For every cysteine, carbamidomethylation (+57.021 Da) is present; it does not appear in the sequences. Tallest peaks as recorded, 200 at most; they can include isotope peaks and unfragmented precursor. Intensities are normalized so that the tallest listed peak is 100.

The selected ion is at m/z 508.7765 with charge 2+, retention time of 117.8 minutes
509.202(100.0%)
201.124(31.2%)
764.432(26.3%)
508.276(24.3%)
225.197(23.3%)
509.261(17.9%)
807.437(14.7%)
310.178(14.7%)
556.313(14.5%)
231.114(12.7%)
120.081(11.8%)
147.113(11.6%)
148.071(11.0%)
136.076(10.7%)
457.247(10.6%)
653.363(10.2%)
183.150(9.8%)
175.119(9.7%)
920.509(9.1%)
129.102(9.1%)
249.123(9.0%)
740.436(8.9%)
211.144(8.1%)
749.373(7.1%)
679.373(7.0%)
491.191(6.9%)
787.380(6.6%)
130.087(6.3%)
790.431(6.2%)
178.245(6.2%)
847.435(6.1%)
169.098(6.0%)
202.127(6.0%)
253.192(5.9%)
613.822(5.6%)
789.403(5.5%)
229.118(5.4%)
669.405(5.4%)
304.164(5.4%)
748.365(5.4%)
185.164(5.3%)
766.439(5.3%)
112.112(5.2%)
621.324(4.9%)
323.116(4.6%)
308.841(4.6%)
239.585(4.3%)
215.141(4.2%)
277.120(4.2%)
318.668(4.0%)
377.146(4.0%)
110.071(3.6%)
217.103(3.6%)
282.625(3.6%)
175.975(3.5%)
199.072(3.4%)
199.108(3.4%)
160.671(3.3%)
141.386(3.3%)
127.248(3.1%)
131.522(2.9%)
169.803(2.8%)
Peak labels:
  147.113 y1
  310.178 y2
  457.247 y3
  556.313 y4
  669.405 y5
  740.436 y6
  277.120 b2
  129.102 y1-H2O
  130.087 y1-NH3
  249.123 a2
  120.081 imm(F)
  136.076 imm(Y)
Peptide call: EFAIVFYK, probability 99%
PTMs: none | Calculated monoisotopic mass: 1015.5379 Da | Matched intensity: 19% | Bonds covered: 6 of 7 | Species: Caenorhabditis elegans | Measured neutral mass: 1015.538 Da | Residues whose order the peaks leave open: E1-F2

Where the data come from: Taxon: Caenorhabditis elegans. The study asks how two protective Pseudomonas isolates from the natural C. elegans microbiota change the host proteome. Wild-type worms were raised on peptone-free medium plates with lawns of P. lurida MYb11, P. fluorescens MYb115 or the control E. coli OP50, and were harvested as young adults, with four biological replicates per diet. Sample details: material: whole body; genotype: wild type; treatment: Escherichia coli OP50 (control); time: 12 h post L4 (young adult); medium: peptone-free medium plates. The protease here was trypsin. The instrument in this experiment was Orbitrap Fusion Lumos; ions were fragmented by HCD.